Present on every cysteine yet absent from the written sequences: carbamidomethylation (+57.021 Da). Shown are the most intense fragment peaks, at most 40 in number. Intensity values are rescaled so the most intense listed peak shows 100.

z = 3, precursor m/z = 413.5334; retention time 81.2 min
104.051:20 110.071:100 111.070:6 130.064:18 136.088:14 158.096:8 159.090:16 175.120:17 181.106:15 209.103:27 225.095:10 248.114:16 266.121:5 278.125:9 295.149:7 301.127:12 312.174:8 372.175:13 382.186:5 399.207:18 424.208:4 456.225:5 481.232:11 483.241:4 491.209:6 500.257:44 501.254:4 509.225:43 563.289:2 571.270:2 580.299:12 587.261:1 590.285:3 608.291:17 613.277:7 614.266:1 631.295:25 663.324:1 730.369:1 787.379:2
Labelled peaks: 175.120: y1, 312.174: y2, 399.207: y3, 500.257: y4, 631.295: y5, 730.369: y6, 787.379: y7, 209.103: b2, 266.121: b3, 509.225: b5, 608.291: b6, 295.149: y2-NH3, 382.186: y3-NH3, 483.241: y4-NH3, 613.277: y5-H2O, 614.266: y5-NH3, 248.114: b3-H2O, 491.209: b5-H2O, 590.285: b6-H2O, 181.106: a2, 481.232: a5, 580.299: a6, 225.095: int. SH, 301.127: int. GWG, 104.051: imm M, 110.071: imm H, 159.090: imm W
Best match: HAGWGVMTSHR
Certainty: almost certain, 99%
Other candidates: -
Formula: C53H79N19O14S
Precursor error: +0.7 ppm
Matched intensity: 84%
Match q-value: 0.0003
Order taken from the database: H1-A2

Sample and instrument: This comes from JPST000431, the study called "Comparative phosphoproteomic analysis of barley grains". Conditions of this sample: organism: Hordeum vulgare; material: seed embryo; extract: phosphopeptide enrichment (HAMMOC). enzyme=trypsin. Spectra were acquired on TripleTOF 5600.